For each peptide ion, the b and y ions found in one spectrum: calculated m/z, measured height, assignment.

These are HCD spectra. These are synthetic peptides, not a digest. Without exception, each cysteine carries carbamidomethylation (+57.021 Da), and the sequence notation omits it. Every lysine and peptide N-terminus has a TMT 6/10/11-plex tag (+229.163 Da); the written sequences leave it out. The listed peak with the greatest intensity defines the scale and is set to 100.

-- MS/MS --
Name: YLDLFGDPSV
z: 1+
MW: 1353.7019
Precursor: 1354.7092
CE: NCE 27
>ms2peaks
1237.6302/3 b9+
1150.5981/1 b8+
1053.5454/100 b7+
938.5185/8 b6+
881.4970/20 b5+
734.4286/16 b4+
621.3445/25 b3+
506.3176/6 b2+
393.2336/5 b1+
302.1711/2 y3+

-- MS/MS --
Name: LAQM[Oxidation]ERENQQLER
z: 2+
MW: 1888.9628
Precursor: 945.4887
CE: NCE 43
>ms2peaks
916.4483/17 y7+
787.4057/24 y6+
673.3628/9 y5+
601.2996/5 y9++
545.3042/12 y4+
542.3500/45 b3+
536.7783/11 y8++
417.2456/8 y3+
414.2914/56 b2+
343.2543/61 b1+
304.1616/10 y2+
175.1190/100 y1+

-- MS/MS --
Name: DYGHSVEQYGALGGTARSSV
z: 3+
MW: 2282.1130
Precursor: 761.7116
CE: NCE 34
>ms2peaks
1494.7546/1 y15+
1395.6863/6 y14+
1266.6437/6 y13+
1145.5425/2 b8+
1138.5851/16 y12+
1017.4839/6 b7+
975.5218/32 y11+
918.5003/9 y10+
888.4413/5 b6+
847.4632/19 y9+
789.3729/11 b5+
734.3792/41 y8+
718.8358/6 b11++
702.3409/15 b4+
683.3173/18 b10++
677.3577/9 y7+
654.8065/7 b9++
620.3362/3 y6+
573.2749/48 b8++
565.2819/32 b3+
519.2885/3 y5+
509.2456/64 b7++
508.2605/6 b2+
448.2514/2 y4+
444.7243/18 b6++
395.1901/100 b5++
351.6741/64 b4++
345.1971/13 b1+

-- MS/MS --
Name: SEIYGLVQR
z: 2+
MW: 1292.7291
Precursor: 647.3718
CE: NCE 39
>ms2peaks
991.5662/13 b7+
977.5414/10 y8+
892.4977/51 b6+
848.4988/23 y7+
779.4137/100 b5+
735.4148/21 y6+
722.3922/22 b4+
572.3515/14 y5+
559.3289/50 b3+
515.3300/4 y4+
446.2448/71 b2+
402.2459/8 y3+
317.2022/24 b1+
303.1775/14 y2+
175.1190/94 y1+

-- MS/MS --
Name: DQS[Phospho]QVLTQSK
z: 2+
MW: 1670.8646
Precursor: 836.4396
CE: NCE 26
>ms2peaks
1327.6820/6 y9+
1209.5714/6 b8+
1199.6234/7 y8+
1032.6251/48 y7+
980.4651/19 b6+
904.5665/31 y6+
867.3811/38 b5+
805.4981/93 y5+
692.4140/80 y4+
591.3663/42 y3+
473.2557/53 b2+
463.3078/64 y2+
376.2757/46 y1+
345.1971/100 b1+

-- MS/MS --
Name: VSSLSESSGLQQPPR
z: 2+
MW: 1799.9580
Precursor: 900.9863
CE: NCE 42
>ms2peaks
1472.7340/19 y14+
1385.7019/9 y13+
1304.6896/6 b11+
1298.6699/8 y12+
1185.5858/19 y11+
1176.6310/14 b10+
1098.5538/9 y10+
1063.5469/44 b9+
1006.5255/14 b8+
969.5112/36 y9+
919.4934/20 b7+
882.4792/12 y8+
832.4614/38 b6+
795.4471/14 y7+
738.4257/5 y6+
703.4188/39 b5+
625.3416/11 y5+
616.3867/53 b4+
503.3027/80 b3+
497.2831/20 y4+
416.2707/66 b2+
369.2245/100 y3+
329.2386/97 b1+
272.1717/23 y2+
175.1190/72 y1+